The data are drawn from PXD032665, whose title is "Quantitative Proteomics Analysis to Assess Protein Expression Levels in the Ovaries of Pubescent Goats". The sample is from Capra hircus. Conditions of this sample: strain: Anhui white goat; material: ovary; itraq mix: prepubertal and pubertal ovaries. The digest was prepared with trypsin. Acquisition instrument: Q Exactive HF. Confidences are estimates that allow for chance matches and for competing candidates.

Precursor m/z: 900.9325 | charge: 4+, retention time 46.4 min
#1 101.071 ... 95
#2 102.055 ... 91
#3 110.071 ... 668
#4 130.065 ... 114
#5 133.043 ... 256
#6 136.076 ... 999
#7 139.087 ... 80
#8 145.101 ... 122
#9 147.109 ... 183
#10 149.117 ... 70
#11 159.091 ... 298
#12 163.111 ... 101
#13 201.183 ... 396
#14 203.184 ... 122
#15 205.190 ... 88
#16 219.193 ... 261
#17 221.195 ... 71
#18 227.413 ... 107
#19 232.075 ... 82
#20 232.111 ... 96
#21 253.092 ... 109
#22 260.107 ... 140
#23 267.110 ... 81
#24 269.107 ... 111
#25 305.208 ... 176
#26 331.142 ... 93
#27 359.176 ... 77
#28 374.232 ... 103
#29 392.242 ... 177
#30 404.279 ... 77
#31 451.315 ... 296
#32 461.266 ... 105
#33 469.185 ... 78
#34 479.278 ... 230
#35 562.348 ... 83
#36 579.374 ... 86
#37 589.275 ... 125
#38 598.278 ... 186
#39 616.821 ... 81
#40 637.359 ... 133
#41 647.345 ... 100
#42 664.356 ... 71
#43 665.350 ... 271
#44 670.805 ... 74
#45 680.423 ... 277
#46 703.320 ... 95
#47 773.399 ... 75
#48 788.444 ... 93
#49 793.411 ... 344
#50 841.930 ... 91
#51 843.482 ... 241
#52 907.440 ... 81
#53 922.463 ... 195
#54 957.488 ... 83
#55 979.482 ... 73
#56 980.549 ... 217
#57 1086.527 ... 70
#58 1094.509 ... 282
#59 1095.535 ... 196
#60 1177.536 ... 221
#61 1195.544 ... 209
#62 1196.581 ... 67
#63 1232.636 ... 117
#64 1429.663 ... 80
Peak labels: 451.32: y1 +K[+304.2054], 579.37: y2 +Q, 680.42: y3 +T, 843.48: y4 +Y, 980.55: y5 +H, 1232.64: y7 +HN[+0.9840], 616.82: y7(2+), 773.40: y10(2+) +EAL, 841.93: y11(2+) +H, 907.44: y12(2+) +M, 1086.53: y15(2+) +C[+57.0215]VV, 392.24: b1 +[+304.2054]-S, 479.28: b2 +S, 665.35: b3 +W, 793.41: b4 +Q, 922.46: b5 +E, 979.48: b6 +G, 1094.51: b7 +D, 1195.54: b8 +T, 1429.66: b10 +YA, 562.35: y2-NH3, 664.36: y8-H2O(2+), 461.27: b2-H2O, 647.35: b3-H2O, 1177.54: b8-H2O, 637.36: a3, 232.08: int. AC[+57.0215], 232.11: int. C[+57.0215]V-CO, 253.09: int. HN[+0.9840], 260.11: int. C[+57.0215]V, 267.11: int. HE, 269.11: int. MH, 331.14: int. AC[+57.0215]V, 359.18: int. C[+57.0215]VV, 469.19: int. MHEA, 101.07: immonium Q, 102.06: immonium E, 110.07: immonium H, 133.04: immonium C(cam), 136.08: immonium Y, 159.09: immonium W
Peptide matches:
  [+304.2054]-SSWQEGDTYAC[+57.0215]VVMHEALHN[+0.9840]HYTQK[+304.2054]	95%
Modified residues: an iTRAQ 8-plex tag on the N-terminus, carbamidomethylation on C11, deamidation on N20 and an iTRAQ 8-plex tag on K25 | Chemical formula: C143[13C]14H234N42[15N]2O49S2 | Monoisotopic mass: 3599.7023 Da | Backbone bonds with an ion: 18 of 24 | Measured neutral mass: 3599.701 Da